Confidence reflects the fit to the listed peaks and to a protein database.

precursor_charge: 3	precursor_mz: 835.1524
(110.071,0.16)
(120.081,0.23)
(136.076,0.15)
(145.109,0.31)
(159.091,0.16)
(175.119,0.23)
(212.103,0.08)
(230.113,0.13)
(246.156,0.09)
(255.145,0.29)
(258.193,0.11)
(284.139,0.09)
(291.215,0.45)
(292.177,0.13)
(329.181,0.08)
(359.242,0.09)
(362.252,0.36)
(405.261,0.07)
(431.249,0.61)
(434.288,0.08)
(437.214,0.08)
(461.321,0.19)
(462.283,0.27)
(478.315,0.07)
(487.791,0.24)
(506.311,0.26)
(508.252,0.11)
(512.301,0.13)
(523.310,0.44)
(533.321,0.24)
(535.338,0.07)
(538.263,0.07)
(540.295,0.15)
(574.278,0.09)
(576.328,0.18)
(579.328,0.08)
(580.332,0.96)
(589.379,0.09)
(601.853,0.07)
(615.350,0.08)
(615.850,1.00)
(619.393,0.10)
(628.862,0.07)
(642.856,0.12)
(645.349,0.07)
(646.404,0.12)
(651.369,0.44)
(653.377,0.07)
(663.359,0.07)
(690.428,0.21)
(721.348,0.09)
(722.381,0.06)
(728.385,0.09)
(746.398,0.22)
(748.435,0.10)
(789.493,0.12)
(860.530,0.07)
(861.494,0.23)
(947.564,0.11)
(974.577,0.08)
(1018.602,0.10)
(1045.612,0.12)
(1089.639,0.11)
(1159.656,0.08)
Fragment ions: 291.215 y1; 362.252 y2; 461.321 y3; 589.379 y4; 690.428 y5; 789.493 y6; 860.530 y7; 947.564 y8; 1018.602 y9; 1089.639 y10; 861.494 b5; 431.249 b5²⁺; 974.577 b6; 487.791 b6²⁺; 1045.612 b7; 523.310 b7²⁺; 1159.656 b8; 580.332 b8²⁺; 615.850 b9²⁺; 651.369 b10²⁺; 642.856 b10-NH3²⁺; 212.103 internal TQ-H2O; 230.113 internal TQ; 329.181 internal VTQ; 145.109 cleaved tag
Proposed peptides:
1. (+144.10)-SK(+144.10)LEDIANAALAASAVTQVAK(+144.10) - 0.99
Modified residues: an iTRAQ 4-plex tag on the N-terminus, an iTRAQ 4-plex tag on K2 and an iTRAQ 4-plex tag on K21
Error: -1.2 ppm
Cleavages seen: 16 of 20
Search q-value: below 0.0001
Protein match: Sec1 family domain-containing protein 1 (Scfd1, Q8BRF7)
Precursor neutral mass: 2502.435 Da
Order taken from the database: S1-D5

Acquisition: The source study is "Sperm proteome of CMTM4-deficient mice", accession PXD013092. Taxon: Mus musculus. Peptides were generated by digestion with trypsin. The mass spectrometer was Q Exactive.